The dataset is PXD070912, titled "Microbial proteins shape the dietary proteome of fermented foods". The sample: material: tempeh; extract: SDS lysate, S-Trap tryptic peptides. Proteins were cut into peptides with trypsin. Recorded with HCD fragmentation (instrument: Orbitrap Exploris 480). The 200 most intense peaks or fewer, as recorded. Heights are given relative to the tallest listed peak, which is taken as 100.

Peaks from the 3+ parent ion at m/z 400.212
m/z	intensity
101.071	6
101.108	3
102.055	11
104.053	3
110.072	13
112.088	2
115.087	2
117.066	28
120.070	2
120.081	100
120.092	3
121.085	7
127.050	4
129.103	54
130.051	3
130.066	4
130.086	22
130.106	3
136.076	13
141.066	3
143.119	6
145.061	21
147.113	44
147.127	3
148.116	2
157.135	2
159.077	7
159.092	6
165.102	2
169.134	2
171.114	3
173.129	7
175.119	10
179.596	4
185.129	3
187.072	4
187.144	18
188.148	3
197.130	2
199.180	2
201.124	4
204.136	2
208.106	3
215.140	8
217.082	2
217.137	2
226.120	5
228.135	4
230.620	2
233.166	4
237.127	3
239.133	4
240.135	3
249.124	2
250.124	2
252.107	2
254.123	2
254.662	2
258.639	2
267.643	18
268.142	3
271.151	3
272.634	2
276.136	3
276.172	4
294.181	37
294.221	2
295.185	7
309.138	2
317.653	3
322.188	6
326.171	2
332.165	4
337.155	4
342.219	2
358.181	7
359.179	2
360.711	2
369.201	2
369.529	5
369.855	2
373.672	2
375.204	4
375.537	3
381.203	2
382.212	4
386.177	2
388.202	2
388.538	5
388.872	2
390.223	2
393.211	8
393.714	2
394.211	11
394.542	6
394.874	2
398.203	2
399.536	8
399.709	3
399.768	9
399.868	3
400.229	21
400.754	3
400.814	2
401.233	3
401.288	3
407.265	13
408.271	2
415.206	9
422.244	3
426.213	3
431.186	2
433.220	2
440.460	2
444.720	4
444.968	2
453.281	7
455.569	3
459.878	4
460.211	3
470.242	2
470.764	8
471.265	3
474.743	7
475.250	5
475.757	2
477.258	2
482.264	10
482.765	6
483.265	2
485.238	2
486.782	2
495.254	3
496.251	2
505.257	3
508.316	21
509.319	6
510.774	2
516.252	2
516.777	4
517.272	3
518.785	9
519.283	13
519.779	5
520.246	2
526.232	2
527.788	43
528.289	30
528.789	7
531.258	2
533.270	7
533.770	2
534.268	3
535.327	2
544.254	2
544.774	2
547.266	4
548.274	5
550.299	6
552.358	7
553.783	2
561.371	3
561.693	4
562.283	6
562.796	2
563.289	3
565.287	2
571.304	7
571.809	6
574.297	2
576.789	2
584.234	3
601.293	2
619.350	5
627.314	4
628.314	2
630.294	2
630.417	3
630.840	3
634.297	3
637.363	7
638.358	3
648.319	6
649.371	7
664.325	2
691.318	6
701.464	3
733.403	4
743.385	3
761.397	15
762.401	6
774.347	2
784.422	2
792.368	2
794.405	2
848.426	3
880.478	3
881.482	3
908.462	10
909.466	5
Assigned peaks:
147.113: y1 +K
294.181: y2 +F
407.265: y3 +L
204.136: y3++
508.316: y4 +T
254.662: y4++
637.363: y5 +E
784.422: y6 +F
470.764: y7++ +R
527.788: y8++ +N
571.304: y9++ +S
381.203: y9+++
145.061: b2 +GS
415.206: b4 +NR
208.106: b4++
691.318: b6 +FE
792.368: b7 +T
129.103: y1-H2O
130.086: y1-NH3
276.172: y2-H2O
619.350: y5-H2O
518.785: y8-H2O++
562.796: y9-NH3++
127.050: b2-H2O
272.634: b5-H2O++
337.155: b6-H2O++
774.347: b7-H2O
444.720: b8-NH3++
117.066: a2
394.211: precursor-H2O+++
187.144: TL-CO internal
197.130: TL-H2O internal
215.140: TL internal
271.151: NR internal
358.181: SNR internal
433.220: RFE internal
534.268: RFET internal
547.266: NRFE internal
101.108: Imm-K
102.055: Imm-E
112.088: Imm-R-NH3
120.081: Imm-F
121.085: Imm-F isotope
148.116: y1 isotope
188.148: TL-CO internal isotope
295.185: y2 isotope
394.542: precursor-H2O+++ isotope
394.874: precursor-H2O+++ 2nd isotope
408.271: y3 isotope
471.265: y7++ isotope
509.319: y4 isotope
528.289: y8++ isotope
528.789: y8++ 2nd isotope
571.809: y9++ isotope
Possible peptides:
- GSNRFETLFK 99%
PTMs: none; Calculated mass: 1197.6142 Da; Intensity explained: 52%; Bonds covered: 9 of 9; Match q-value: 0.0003; Precursor neutral mass: 1197.614 Da; Specificity: one end was not made by the enzyme; Order taken from the database: none